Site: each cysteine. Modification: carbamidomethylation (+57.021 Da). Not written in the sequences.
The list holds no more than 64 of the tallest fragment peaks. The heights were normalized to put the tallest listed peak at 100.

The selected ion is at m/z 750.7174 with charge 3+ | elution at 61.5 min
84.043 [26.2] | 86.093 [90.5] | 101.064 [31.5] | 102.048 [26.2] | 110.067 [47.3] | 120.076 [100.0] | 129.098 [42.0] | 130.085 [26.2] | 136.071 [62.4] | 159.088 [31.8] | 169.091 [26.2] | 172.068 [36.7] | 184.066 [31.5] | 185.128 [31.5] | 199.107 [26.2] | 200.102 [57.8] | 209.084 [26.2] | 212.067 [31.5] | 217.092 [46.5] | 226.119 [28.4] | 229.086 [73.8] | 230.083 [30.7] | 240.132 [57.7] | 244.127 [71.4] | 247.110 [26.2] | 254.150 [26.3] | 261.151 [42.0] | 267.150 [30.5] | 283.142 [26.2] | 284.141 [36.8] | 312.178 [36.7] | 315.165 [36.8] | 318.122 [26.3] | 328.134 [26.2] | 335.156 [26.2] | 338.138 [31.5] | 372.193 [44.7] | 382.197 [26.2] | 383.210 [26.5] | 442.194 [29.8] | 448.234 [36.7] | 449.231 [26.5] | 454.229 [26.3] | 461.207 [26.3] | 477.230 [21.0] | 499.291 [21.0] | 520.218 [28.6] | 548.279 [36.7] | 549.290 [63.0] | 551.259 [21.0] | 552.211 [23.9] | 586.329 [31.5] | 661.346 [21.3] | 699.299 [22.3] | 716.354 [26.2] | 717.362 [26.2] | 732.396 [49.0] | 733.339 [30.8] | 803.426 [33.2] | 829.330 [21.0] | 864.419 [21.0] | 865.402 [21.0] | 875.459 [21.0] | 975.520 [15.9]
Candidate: NGGVNSGFMIAQVTAAALASENK - very high
Elemental formula: C95H156N28O33S
Precursor neutral mass: 2249.130 Da
Stretches of unproven order: N1-G2, V4-N5, S6-F8, M9-V13, T14-A15, S20-E21, N22-K23
Ion assignments:
immonium E-H2O	84.043
y1-NH3	130.085
b2	172.068
b3-NH3	212.067
b3	229.086
y2-NH3	244.127
y2	261.151
internal TAAA	315.165
y3-H2O	372.193
b5	442.194
y4	477.230
y5	548.279
y6	661.346
y7	732.396
b8	733.339
y8	803.426
y10	975.520

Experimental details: The protein sample was treated with trypsin for digestion.